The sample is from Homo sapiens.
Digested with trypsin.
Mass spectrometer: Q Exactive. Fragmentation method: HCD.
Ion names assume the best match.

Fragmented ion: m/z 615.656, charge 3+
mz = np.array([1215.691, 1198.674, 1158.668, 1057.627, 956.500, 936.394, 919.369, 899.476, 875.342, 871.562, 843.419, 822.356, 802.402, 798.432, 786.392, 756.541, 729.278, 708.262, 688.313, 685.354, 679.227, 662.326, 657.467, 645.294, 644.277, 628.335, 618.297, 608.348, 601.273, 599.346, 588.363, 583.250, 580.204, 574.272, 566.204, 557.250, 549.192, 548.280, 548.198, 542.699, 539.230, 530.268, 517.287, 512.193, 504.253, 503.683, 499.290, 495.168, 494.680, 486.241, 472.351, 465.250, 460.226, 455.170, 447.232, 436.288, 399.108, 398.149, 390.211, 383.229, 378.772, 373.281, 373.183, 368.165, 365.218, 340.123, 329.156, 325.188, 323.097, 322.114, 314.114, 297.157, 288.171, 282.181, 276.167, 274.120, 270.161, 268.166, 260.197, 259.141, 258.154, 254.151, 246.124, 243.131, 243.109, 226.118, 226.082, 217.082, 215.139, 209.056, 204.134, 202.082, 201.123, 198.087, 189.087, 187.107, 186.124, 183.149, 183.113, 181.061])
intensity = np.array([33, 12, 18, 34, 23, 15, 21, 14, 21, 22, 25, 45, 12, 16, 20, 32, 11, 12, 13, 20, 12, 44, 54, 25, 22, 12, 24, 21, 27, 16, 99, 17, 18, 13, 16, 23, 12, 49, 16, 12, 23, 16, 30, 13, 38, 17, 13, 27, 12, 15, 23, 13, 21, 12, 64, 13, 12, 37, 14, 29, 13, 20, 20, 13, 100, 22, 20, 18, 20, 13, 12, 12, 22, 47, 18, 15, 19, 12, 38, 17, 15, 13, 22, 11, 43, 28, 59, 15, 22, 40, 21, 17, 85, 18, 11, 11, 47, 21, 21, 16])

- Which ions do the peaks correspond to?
  260.197: y2 +LK
373.281: y3 +I
472.351: y4 +V
657.467: y5 +K(cam)
756.541: y6 +V
378.772: y6(2+)
871.562: y7 +D
436.288: y7(2+)
1057.627: y9 +GE
1158.668: y10 +T
1215.691: y11 +G
608.348: y11(2+)
243.109: b2 +NQ
1198.674: y11-NH3
599.346: y11-H2O(2+)
226.082: b2-NH3
340.123: b3-NH3
329.156: a3
499.290: int(DVK(cam)V)

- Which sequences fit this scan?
  NQNSWGTGEDVK(cam)VILK (90%)

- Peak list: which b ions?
  b2.

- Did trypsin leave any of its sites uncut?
  None were missed.

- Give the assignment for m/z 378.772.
  For m/z 378.772, the assignment is y6(2+): the last 6 residues (VKVILK), charge 2+.

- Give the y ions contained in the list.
  y2, y3, y4, y5, y6, y7, y9, y10 and y11.